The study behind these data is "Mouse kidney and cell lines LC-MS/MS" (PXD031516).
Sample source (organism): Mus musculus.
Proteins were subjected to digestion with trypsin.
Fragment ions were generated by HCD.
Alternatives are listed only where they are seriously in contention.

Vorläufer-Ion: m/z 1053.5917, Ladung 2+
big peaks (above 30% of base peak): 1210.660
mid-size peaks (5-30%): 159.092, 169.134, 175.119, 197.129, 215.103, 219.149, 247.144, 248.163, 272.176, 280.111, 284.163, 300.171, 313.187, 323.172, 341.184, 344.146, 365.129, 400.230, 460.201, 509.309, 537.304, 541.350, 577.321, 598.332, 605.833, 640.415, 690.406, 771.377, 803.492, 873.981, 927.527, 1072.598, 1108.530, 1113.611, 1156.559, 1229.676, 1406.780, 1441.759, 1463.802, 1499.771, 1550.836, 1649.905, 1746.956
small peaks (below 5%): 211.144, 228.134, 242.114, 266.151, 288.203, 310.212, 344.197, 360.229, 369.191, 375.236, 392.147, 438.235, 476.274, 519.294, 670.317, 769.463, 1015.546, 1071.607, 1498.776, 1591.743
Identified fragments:
| m/z | ion |
|---|---|
| 175.119 | y1 +R |
| 288.203 | y2 +I |
| 541.350 | y5 +PGV |
| 640.415 | y6 +V |
| 769.463 | y7 +E |
| 927.527 | y9 +GT |
| 1113.611 | y10 +W |
| 1210.660 | y11 +P |
| 605.833 | y11²⁺ |
| 1406.780 | y13 +PV |
| 1463.802 | y14 +G |
| 1550.836 | y15 +S |
| 1649.905 | y16 +V |
| 1746.956 | y17 +P |
| 873.981 | y17²⁺ |
| 247.144 | b2 +FV |
| 360.229 | b3 +L |
| 219.149 | a2 |
| 169.134 | int. PV-CO |
| 197.129 | int. PV |
| 211.144 | int. LP |
| 242.114 | int. SGP |
| 266.151 | int. PVS-H2O |
| 284.163 | int. PVS |
| 310.212 | int. VLP |
| 341.184 | int. PVSG |
| 438.235 | int. PVSGP |
| 537.304 | int. PVSGPV |
| 670.317 | int. PWGTEV |
| 159.092 | immonium W |
Candidate: FVLPVSGPVPWGTEVPGVIR
Est. probability: 99%
Modified residues: none; Theoretical neutral mass: 2105.1673 Da; Precursor error: +0.7 ppm; Explained intensity: 69%; Precursor neutral mass: 2105.169 Da; Residues whose order the peaks leave open: F1-V2, P8-V9, G12-T13, P16-V18